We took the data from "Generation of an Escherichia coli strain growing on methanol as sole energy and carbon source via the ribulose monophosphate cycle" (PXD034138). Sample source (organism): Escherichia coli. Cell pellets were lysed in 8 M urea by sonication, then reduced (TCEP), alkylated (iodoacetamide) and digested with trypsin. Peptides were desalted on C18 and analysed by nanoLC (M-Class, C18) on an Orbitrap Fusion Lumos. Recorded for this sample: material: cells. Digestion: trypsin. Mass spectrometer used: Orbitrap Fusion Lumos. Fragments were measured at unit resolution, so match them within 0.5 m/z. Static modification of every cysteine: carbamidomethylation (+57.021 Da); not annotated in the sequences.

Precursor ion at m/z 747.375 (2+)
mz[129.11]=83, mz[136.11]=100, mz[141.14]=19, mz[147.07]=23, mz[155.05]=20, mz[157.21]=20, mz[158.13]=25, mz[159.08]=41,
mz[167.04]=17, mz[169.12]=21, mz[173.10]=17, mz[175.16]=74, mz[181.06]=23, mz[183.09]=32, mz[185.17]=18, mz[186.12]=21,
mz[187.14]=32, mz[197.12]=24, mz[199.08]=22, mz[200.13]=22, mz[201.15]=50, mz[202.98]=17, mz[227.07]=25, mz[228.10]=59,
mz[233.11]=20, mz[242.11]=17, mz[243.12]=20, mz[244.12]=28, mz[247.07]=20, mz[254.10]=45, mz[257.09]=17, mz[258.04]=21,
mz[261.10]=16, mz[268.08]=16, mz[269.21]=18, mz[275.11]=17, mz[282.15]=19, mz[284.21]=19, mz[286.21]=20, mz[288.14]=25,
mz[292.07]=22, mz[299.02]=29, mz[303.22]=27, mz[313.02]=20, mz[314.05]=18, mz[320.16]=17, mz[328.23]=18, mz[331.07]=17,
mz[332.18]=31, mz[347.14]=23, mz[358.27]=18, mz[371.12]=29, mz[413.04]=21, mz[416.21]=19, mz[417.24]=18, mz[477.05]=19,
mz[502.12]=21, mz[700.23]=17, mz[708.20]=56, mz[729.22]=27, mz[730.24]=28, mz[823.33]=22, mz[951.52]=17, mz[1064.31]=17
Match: INAMLQDYELQR
Assignment confidence: confident, 99%
Modified residues: none
Calculated monoisotopic mass: 1492.7344 Da
Explained intensity: 29%
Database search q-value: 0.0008
Protein: Anti-sigma-E factor RseA (rseA, P0AFX7)
Position in protein: 173-184
Organism: Escherichia coli
Residues the ladder does not order: I1-N2, M4-L5, Y8-E9
Fragment annotation:
mz[129.11]=83 ?, mz[136.11]=100 Imm-Y, mz[141.14]=19 ?, mz[147.07]=23 ?, mz[155.05]=20 ?, mz[157.21]=20 ?, mz[158.13]=25 y1-NH3, mz[159.08]=41 ?,
mz[167.04]=17 ?, mz[169.12]=21 ?, mz[173.10]=17 ?, mz[175.16]=74 y1, mz[181.06]=23 ?, mz[183.09]=32 ?, mz[185.17]=18 ?, mz[186.12]=21 ?,
mz[187.14]=32 ?, mz[197.12]=24 ?, mz[199.08]=22 ?, mz[200.13]=22 ?, mz[201.15]=50 ?, mz[202.98]=17 ?, mz[227.07]=25 ?, mz[228.10]=59 b2,
mz[233.11]=20 ?, mz[242.11]=17 ?, mz[243.12]=20 ?, mz[244.12]=28 ?, mz[247.07]=20 ?, mz[254.10]=45 ?, mz[257.09]=17 ?, mz[258.04]=21 ?,
mz[261.10]=16 ?, mz[268.08]=16 ?, mz[269.21]=18 ?, mz[275.11]=17 ?, mz[282.15]=19 b3-NH3, mz[284.21]=19 ?, mz[286.21]=20 y2-NH3, mz[288.14]=25 ?,
mz[292.07]=22 ?, mz[299.02]=29 b3, mz[303.22]=27 y2, mz[313.02]=20 ?, mz[314.05]=18 ?, mz[320.16]=17 ?, mz[328.23]=18 ?, mz[331.07]=17 ?,
mz[332.18]=31 ?, mz[347.14]=23 ?, mz[358.27]=18 ?, mz[371.12]=29 ?, mz[413.04]=21 b4-NH3, mz[416.21]=19 y3, mz[417.24]=18 ?, mz[477.05]=19 ?,
mz[502.12]=21 ?, mz[700.23]=17 ?, mz[708.20]=56 y5, mz[729.22]=27 ?, mz[730.24]=28 ?, mz[823.33]=22 y6, mz[951.52]=17 y7, mz[1064.31]=17 ?